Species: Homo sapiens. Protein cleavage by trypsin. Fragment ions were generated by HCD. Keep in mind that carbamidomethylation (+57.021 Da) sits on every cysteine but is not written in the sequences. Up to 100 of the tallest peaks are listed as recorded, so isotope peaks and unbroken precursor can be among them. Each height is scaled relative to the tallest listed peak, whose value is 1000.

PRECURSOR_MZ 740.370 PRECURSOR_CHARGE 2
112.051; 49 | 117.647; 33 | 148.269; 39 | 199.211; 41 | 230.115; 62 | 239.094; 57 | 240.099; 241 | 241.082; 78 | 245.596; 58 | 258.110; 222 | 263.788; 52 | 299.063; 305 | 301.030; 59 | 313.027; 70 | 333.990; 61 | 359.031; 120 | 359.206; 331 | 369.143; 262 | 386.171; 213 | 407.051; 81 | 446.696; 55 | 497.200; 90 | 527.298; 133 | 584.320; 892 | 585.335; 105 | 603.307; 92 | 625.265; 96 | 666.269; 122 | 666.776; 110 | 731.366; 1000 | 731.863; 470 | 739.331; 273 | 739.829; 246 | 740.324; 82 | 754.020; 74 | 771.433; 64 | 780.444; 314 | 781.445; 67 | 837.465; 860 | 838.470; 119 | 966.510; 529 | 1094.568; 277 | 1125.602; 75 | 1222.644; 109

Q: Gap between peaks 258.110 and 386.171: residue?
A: A gap of 128.061 fits glutamine (Q), residue mass 128.059.

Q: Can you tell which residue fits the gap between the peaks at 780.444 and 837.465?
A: Between the peaks lies a gap of 57.021, matching glycine (G), for which the residue mass is 57.021.

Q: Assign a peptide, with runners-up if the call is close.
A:
1. QEQQEGPVGPAPSR (0.99)

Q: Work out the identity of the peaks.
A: a2 (230.115); b2-H2O (240.099); b2-NH3 (241.082); b2 (258.110); y3 (359.206); b3-NH3 (369.143); b3 (386.171); b4-NH3 (497.200); y5 (527.298); y6 (584.320); y12-NH3 2+ (603.307); b5-H2O (625.265); precursor-H2O 2+ (731.366); precursor-H2O 2+ isotope (731.863); y8 (780.444); y8 isotope (781.445); y9 (837.465); y9 isotope (838.470); y10 (966.510); y11 (1094.568)